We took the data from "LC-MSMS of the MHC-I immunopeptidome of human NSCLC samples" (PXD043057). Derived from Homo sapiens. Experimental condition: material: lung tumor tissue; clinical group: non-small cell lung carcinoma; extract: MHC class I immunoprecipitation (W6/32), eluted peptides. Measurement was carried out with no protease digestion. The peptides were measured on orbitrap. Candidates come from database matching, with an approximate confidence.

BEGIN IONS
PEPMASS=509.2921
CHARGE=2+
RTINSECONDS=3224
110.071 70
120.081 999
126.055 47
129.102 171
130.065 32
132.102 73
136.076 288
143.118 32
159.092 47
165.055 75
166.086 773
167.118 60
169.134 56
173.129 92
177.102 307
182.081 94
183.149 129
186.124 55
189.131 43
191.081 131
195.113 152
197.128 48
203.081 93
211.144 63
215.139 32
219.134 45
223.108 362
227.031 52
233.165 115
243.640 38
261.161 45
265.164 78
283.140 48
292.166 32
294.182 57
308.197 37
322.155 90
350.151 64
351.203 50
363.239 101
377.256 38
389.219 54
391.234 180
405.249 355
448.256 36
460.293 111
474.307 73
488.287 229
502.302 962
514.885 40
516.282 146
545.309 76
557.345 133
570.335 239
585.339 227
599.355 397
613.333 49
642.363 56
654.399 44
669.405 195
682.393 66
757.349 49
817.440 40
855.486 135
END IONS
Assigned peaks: y1 +F (166.09), y2 +G (223.11), b2 +PV (197.13), b3 +P (294.18), b4 +P (391.23), b5 +P (488.29), b6 +P (585.34), b7 +P (682.39), a2 (169.13), a4 (363.24), a5 (460.29), a6 (557.35), a7 (654.40), PPP internal (292.17), PPL internal (308.20), PPPP internal (389.22), PPPL internal (405.25), PPPPL internal (502.30), PPPPPL internal (599.36), Imm-F (120.08)
Proposed sequence: PVPPPPPLGF (tentative, 60%); alternatively IPPPPPPVGF (speculative, 30%)
Different peptides fit this precursor.
Measured neutral mass: 1016.570 Da